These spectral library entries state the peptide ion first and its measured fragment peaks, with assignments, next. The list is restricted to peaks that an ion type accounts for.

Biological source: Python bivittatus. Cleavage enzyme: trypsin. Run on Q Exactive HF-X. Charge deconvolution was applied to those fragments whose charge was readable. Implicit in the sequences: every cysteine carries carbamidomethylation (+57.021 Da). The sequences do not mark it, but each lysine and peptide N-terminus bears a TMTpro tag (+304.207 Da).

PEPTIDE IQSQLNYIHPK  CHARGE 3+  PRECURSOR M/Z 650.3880
(110.072 605) H immonium
(136.076 249) Y immonium
(216.098 41) internal QS
(228.134 41) internal LN
(235.119 36) internal HP
(250.120 36) internal NY-CO
(251.150 20) internal IH
(278.114 22) internal NY
(305.214 162) whole tag
(390.304 82) a1
(418.299 266) b1
(451.320 263) y1
(546.357 269) b2
(548.373 999) y2
(615.378 44) b3-H2O
(633.390 87) b3
(667.421 81) y3-H2O
(685.432 182) y3
(733.455 69) a4
(743.437 108) b4-H2O
(761.448 330) b4
(798.518 20) y4
(874.532 194) b5
(961.582 24) y5
(988.575 113) b6
(989.578 141) b6 isotope
(1123.645 50) a7
(1151.639 247) b7
(1264.725 60) b8
Posterior probability: 0.99

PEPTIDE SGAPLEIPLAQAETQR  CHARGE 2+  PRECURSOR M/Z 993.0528
(175.119 48) y1
(183.149 11) internal PL-CO
(211.144 14) internal PL
(305.214 42) whole tag
(340.187 20) internal PLE
(364.251 14) a1
(392.246 77) b1
(404.225 47) y3
(410.239 16) internal PLAQ
(449.268 75) b2
(492.310 110) a3
(520.305 276) b3
(533.267 12) y4
(604.304 22) y5
(610.318 13) internal PLAQAE
(702.447 16) a5
(730.441 44) b5
(732.363 15) y6
(803.400 30) y7
(831.490 20) a6
(859.484 172) b6
(916.484 12) y8
(944.574 16) a7
(972.568 149) b7
(996.510 29) y9-NH3
(1013.537 280) y9
(1126.621 114) y10
(1182.705 14) b9
(1253.742 10) b10
(1255.664 51) y11
(1368.747 20) y12
(1447.783 11) y13-H2O
(1465.800 316) y13
(1536.838 32) y14
(1593.859 72) y15
(1985.097 999) precursor
Posterior probability: 0.99

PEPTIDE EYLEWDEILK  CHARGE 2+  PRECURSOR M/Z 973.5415
(136.076 158) Y immonium
(159.092 60) W immonium
(305.215 274) whole tag
(406.263 66) a1
(434.258 296) b1
(451.320 999) y1
(564.405 405) y2
(569.326 43) a2
(597.321 211) b2
(677.488 163) y3
(710.406 164) b3
(806.531 148) y4
(811.454 74) a4
(839.446 302) b4
(921.559 96) y5
(1025.528 121) b5
(1107.641 143) y6
(1140.553 299) b6
(1236.680 72) y7
(1269.594 302) b7
Posterior probability: 0.99

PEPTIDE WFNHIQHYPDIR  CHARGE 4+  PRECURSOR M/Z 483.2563
(110.072 772) H immonium
(120.081 124) F immonium
(136.076 821) Y immonium
(158.092 28) y1-NH3
(159.092 28) W immonium
(175.119 167) y1
(185.092 14) internal PD-CO
(213.087 62) internal PD
(252.109 24) internal NH
(271.176 56) y2-NH3
(273.134 25) internal HY-CO
(288.203 999) y2
(301.130 19) internal HY
(305.214 28) whole tag
(365.193 11) internal NHI
(379.209 25) internal HIQ
(386.203 14) y3-NH3
(399.177 13) internal FNH
(403.230 74) y3
(463.299 46) a1
(491.294 110) b1
(500.283 408) y4
(516.268 14) internal HIQH
(610.367 21) a2
(638.362 58) b2
(663.346 63) y5
(724.410 14) a3
(752.406 223) b3
(800.405 42) y6
(861.469 182) a4
(872.437 80) b4-NH3
(889.464 411) b4
(928.464 24) y7
(974.551 38) a5
(985.521 25) b5-NH3
(1002.548 146) b5
(1041.548 11) y8
(1102.613 29) a6
(1113.580 63) b6-NH3
(1130.607 214) b6
(1239.670 74) a7
(1267.667 27) b7
Posterior probability: 0.99

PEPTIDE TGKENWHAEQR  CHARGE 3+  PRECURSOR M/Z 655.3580
(110.072 37) H immonium
(157.108 15) y1-H2O
(175.119 132) y1
(286.151 26) y2-NH3
(303.177 201) y2
(305.215 33) whole tag
(406.262 28) b1
(432.220 20) y3
(503.256 45) y4
(512.818 21) b4^2
(640.316 57) y5
(826.391 33) y6
(895.586 19) b3
(940.438 71) y7
(1069.480 37) y8
(1138.669 48) b5
(1296.758 43) a6
(1324.748 43) b6
(1433.811 29) a7
(1461.808 67) b7
(1532.843 28) b8
(1558.805 41) y10
(1661.888 70) b9
(1964.057 999) precursor
Posterior probability: 0.99